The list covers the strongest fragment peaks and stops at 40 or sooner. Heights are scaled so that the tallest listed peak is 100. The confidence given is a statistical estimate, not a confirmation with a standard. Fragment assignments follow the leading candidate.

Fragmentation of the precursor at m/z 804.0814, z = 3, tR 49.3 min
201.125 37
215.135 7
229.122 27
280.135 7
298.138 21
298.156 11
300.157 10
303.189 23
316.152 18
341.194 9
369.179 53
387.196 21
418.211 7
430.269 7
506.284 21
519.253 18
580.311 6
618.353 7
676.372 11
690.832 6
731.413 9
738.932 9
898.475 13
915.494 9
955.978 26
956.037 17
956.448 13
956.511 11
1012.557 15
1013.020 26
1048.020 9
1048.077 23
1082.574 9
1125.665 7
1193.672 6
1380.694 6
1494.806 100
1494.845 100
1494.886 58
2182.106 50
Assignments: 201.125 a2; 229.122 b2; 298.138 b3-H2O; 300.157 internal-AID; 303.189 y3; 316.152 b3; 369.179 b4-H2O; 387.196 b4; 418.211 y4; 519.253 y5; 690.832 b14-H2O++; 731.413 y7; 738.932 y15-H2O++; 898.475 y18++; 915.494 y9; 955.978 y19++; 1012.557 y10; 1048.020 y21++; 1082.574 y11-NH3; 1380.694 b14-H2O; 1494.845 y15; 2182.106 y22
Match: DLSAIDDADPRAASPLALVTDAGR (99%)
Chemical formula: C101H168N30O38
Monoisotopic mass: 2409.2136 Da
Backbone bonds with an ion: 12 of 23
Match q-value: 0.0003

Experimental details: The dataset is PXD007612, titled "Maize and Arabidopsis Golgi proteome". Species in the dataset: Arabidopsis thaliana and Zea mays. The protease used was trypsin. The measurements were made on TripleTOF 5600.